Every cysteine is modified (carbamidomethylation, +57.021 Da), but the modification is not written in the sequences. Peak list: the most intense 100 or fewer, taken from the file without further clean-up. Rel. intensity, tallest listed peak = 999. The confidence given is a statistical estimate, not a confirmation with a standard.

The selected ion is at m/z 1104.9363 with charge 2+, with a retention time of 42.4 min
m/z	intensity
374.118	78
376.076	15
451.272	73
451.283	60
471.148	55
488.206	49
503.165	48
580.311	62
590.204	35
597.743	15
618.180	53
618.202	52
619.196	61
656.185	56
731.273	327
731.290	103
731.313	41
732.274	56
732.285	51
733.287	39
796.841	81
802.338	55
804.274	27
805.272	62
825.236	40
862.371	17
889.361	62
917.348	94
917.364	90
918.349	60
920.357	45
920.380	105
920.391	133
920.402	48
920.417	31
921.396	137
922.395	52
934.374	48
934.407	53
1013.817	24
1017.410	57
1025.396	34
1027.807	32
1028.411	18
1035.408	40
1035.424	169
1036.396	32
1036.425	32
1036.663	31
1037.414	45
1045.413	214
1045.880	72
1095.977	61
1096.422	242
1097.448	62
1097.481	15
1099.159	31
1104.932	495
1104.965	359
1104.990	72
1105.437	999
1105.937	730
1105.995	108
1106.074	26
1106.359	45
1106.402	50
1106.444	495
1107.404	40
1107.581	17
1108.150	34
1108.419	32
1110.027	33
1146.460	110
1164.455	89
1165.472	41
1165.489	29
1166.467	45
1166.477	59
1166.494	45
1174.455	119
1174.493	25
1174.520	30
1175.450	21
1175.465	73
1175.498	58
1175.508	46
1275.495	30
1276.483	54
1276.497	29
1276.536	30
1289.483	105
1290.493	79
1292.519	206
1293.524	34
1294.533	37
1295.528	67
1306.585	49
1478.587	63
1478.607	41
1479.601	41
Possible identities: {"DEDEELWQEDPY(+79.97)EYIR": 0.98}
Chemical formula: C94H130N21O39P
Theoretical neutral mass: 2207.8572 Da
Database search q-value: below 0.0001
Organism: Homo sapiens
Order not fixed by the main ion series: D1-E5, P11-Y12, Y14-R16
Identified fragments: 451.272 y3, 580.311 y4, 920.391 y6, 1035.424 y7, 1164.455 y8, 1292.519 y9, 1478.607 y10, 618.180 b5, 731.273 b6, 917.348 b7, 1045.413 b8, 1174.455 b9, 1289.483 b10, 1017.410 y7-18, 1146.460 y8-18, 1275.495 y9-17, 731.290 y10-17^2, 889.361 a7, 1096.422 prec-17^2, 1104.932 prec^2, 374.118 internal EDE, 503.165 internal EDEE, 732.274 b6 iso1, 918.349 b7 iso1, 921.396 y6 iso1, 922.395 y6 iso2, 1036.425 y7 iso1, 1105.437 prec^2 iso1, 1105.937 prec^2 iso2, 1175.450 b9 iso1, 1276.497 y9-17 iso1, 1290.493 b10 iso1, 1293.524 y9 iso1, 1294.533 y9 iso2, 1479.601 y10 iso1

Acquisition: Species sampled: Homo sapiens. Experimental condition: strain: HEK293T; material: cell lysate; extract: TiO2 phosphopeptide enrichment. The protein sample was treated with trypsin for digestion.